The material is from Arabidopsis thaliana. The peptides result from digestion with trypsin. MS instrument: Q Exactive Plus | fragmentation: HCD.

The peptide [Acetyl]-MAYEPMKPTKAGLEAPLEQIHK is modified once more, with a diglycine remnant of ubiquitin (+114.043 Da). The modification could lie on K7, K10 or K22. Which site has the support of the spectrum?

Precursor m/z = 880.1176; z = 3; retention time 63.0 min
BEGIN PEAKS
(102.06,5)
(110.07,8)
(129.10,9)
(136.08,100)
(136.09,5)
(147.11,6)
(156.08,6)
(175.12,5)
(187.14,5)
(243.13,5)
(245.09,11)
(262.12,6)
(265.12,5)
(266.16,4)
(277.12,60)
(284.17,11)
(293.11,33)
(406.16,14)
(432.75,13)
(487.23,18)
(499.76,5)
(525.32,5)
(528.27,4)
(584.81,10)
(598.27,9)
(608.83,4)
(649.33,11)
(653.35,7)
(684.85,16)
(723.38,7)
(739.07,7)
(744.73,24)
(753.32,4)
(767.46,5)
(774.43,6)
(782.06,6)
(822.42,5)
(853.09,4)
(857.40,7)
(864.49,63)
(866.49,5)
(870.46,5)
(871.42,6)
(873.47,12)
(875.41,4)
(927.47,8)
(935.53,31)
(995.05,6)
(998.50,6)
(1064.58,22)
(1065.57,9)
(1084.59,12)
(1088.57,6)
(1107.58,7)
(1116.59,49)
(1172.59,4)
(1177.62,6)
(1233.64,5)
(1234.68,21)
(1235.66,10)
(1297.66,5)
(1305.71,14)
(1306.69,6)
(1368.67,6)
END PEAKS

Result: site K10, [Acetyl]-MAYEPMKPTK[GG]AGLEAPLEQIHK. Judged by y13++ at 774.43 and y15++ at 873.47, the fit is to K10 and not to K7. Checked against y8 at 935.53, y9 at 1064.58 and y11 at 1234.68: K10 fits, no fit for K22.

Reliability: firm, 98%
Labelled peaks:
102.06,immonium E
110.07,immonium H
129.10,y1-H2O
136.08,immonium Y
147.11,y1
243.13,LE internal
245.09,b2
265.12,YE-CO internal
266.16,y2-H2O
284.17,y2
293.11,YE internal
432.75,y7++
525.32,y4
608.83,y11-H2O++
653.35,y12++
774.43,y13++
864.49,y7
873.47,y15++
935.53,y8
1064.58,y9
1107.58,y19-NH3++
1234.68,y11
1305.71,y12